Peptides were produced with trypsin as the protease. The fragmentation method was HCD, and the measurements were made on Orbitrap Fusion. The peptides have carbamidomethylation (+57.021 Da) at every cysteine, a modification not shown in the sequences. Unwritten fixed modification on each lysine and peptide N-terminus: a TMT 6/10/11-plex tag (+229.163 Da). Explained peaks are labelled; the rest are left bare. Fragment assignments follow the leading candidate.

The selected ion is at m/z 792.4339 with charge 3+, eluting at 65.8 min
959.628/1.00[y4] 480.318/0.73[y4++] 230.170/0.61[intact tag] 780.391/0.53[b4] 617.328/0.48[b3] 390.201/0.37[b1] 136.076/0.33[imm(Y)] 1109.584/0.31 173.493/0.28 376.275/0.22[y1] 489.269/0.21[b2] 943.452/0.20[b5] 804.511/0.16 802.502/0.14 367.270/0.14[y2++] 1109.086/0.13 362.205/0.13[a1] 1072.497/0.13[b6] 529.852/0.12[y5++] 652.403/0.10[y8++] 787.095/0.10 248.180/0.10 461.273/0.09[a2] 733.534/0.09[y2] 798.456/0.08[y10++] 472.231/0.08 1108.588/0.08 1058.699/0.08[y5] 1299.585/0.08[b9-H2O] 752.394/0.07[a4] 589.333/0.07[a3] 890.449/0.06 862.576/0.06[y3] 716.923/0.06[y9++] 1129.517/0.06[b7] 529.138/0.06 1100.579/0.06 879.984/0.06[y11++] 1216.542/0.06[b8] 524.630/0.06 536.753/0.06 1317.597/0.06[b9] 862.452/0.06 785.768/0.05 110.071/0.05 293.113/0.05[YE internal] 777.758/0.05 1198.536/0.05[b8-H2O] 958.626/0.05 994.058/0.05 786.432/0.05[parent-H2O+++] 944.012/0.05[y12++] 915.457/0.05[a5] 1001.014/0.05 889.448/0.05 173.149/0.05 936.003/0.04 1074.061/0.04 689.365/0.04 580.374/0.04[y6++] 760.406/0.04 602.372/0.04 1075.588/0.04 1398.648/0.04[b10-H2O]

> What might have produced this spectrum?
CVQYYEGSTVPEKK 0.99

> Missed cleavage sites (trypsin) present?
No cut occurred after K13, so the count is 1.

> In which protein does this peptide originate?
Haptoglobin (HP, Q8SPS7), residues 250 to 263; the same sequence is also encoded elsewhere (other genes: 5).

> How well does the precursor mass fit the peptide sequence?
-0.5 ppm, based on a calculated m/z of 792.4343.